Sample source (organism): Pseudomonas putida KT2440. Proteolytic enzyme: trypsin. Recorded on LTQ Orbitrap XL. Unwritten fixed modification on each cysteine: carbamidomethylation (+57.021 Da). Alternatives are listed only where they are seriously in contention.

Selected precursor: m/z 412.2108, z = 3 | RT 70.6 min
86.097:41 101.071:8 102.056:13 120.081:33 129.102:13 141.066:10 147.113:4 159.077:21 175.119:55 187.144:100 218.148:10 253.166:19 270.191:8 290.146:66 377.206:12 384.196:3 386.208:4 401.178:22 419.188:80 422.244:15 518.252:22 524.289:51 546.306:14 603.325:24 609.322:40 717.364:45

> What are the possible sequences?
{"LRFEGNVEDR": "confident"}

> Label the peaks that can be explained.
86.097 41 Imm-L/I
101.071 8 ?
102.056 13 Imm-E
120.081 33 Imm-F
129.102 13 ?
141.066 10 ?
147.113 4 ?
159.077 21 ?
175.119 55 y1
187.144 100 ?
218.148 10 ?
253.166 19 b2-NH3
270.191 8 b2
290.146 66 y2
377.206 12 ?
384.196 3 ?
386.208 4 ?
401.178 22 y3-H2O
419.188 80 y3
422.244 15 ?
518.252 22 y4
524.289 51 ?
546.306 14 b4
603.325 24 b5
609.322 40 ?
717.364 45 b6

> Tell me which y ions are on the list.
y1, y2, y3 and y4.

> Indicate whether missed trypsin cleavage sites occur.
1: after R2.